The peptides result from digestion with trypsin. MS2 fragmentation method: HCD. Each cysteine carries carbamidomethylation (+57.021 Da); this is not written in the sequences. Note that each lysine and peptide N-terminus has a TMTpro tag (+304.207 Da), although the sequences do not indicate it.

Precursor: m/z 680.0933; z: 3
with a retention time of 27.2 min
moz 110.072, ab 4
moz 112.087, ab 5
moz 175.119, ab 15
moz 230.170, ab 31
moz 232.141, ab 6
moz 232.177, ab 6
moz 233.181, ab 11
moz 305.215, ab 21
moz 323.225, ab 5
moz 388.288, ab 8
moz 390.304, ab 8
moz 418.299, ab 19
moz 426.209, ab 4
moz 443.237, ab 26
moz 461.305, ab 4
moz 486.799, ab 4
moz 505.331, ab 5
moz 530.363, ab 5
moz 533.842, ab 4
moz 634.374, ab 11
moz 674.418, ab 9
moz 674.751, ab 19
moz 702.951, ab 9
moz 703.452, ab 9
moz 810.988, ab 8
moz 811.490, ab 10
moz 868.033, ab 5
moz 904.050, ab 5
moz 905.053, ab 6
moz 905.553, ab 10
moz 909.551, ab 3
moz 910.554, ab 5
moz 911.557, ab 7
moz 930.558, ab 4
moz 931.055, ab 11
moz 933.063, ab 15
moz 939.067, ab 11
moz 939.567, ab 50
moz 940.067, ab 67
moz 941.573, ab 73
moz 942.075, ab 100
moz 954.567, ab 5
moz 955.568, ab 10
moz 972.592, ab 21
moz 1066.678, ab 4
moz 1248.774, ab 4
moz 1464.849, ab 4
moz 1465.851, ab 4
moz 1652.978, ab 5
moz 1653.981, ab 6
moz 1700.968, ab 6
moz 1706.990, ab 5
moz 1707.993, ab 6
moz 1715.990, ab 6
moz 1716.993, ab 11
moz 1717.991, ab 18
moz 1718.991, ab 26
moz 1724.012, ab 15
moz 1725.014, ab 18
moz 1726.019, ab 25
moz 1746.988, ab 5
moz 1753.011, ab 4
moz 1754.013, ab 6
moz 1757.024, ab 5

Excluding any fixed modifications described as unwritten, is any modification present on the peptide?
No reportable modification.

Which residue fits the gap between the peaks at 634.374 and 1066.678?
The residue matching the gap of 432.304 is lysine (K) with a TMTpro tag, residue mass 432.302.

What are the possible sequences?
LSEKPKPNGR
Match probability: 99%

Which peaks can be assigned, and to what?
443.24 -> y4, 972.59 -> y6, 305.22 -> tag ion, 418.30 -> b1, 674.75 -> p-NH3 3+ isotope, 175.12 -> y1, 634.37 -> b3, 955.57 -> y6-NH3, 811.49 -> y9 2+ isotope, 674.42 -> p-NH3 3+, 703.45 -> y7 2+ isotope, 702.95 -> y7 2+, 390.30 -> a1, 810.99 -> y9 2+, 232.14 -> y2, 505.33 -> b2, 112.09 -> imm(R-NH3), 533.84 -> b4 2+, 1066.68 -> b4, 486.80 -> y6 2+, 426.21 -> y4-NH3

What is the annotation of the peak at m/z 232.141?
Assignment for m/z 232.141: y2, i.e. the last 2 residues (GR), charge 1+.